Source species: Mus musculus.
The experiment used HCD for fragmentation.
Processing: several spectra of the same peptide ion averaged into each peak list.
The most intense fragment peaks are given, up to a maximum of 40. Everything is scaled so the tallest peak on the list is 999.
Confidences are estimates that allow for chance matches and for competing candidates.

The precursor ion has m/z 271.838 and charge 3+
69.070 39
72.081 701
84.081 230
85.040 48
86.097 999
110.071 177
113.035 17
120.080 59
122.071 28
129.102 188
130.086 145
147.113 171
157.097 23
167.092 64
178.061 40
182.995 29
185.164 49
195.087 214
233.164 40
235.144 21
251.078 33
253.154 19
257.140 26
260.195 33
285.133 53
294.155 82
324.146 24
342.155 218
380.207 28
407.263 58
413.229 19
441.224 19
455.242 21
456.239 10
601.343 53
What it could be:
* LVGHFIK: near certain
PTMs: none; Theoretical neutral mass: 812.4909 Da; Matched intensity: 90%; Protein match: Uridine phosphorylase 1 (Upp1, P52624); Location: 299-305; Species: Mus musculus; Order not shown by the fragments: L1-V2, G3-H4
What each peak is:
| m/z | ion |
|---|---|
| 86.097 | L/I immonium |
| 72.081 | V immonium |
| 84.081 | K-17 immonium |
| 342.155 | int GHF |
| 195.087 | int GH |
| 129.102 | y1-18 |
| 110.071 | H immonium |
| 147.113 | y1 |
| 130.086 | y1-17 |
| 294.155 | int VGH |
| 167.092 | int GH-28 |
| 120.080 | F immonium |
| 407.263 | y3 |
| 601.343 | y5 |
| 285.133 | int HF |
| 185.164 | a2 |
| 260.195 | y2 |
| 257.140 | int HF-28 |
| 157.097 | int VG |
| 455.242 | int GHFI |
| 441.224 | int VGHF |
| 456.239 | int GHFI+i |